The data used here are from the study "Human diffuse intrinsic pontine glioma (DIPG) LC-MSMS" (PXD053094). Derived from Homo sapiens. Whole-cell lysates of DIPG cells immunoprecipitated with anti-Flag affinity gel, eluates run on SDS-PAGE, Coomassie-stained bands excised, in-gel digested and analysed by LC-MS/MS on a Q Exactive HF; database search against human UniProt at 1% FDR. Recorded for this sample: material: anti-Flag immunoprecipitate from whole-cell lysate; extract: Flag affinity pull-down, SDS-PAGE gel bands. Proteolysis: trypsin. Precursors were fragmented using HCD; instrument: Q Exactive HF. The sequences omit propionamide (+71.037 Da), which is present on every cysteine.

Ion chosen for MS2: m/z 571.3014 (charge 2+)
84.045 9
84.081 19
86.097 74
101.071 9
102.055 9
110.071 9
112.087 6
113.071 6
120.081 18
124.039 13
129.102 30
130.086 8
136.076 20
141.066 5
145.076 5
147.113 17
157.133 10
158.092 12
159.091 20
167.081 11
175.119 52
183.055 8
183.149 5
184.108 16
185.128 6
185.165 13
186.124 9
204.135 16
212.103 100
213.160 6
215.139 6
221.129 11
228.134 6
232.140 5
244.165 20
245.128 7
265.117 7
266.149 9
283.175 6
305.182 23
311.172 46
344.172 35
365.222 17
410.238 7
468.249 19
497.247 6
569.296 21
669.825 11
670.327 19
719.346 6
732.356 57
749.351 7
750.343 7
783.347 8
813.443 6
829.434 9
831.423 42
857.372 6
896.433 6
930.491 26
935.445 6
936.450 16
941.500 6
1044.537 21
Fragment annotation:
y1 +K: 147.11
y2 +G: 204.14
y3 +T: 305.18
y4 +Y: 468.25
y5 +T: 569.30
y6 +Y: 732.36
y7 +V: 831.42
y8 +V: 930.49
y9 +N: 1044.54
b2 +PN: 212.10
b3 +V: 311.17
b4 +V: 410.24
y1-18: 129.10
y1-17: 130.09
y2-18: 186.12
a2: 184.11
a3: 283.18
YT internal: 265.12
imm(K-17): 84.08
imm(Y): 136.08
Leading candidate: PNVVYTYTGK
How sure: 99%
Modifications: none | Monoisotopic mass: 1140.5815 Da | Precursor mass error: +5.9 ppm | Matched intensity: 48% | Cleavages seen: 9 of 9 | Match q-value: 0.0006 | Source protein: Cleavage and polyadenylation specificity factor subunit 6 (CPSF6, Q16630) | Position in protein: 70-79 | Measured neutral mass: 1140.588 Da | Residues the ladder does not order: none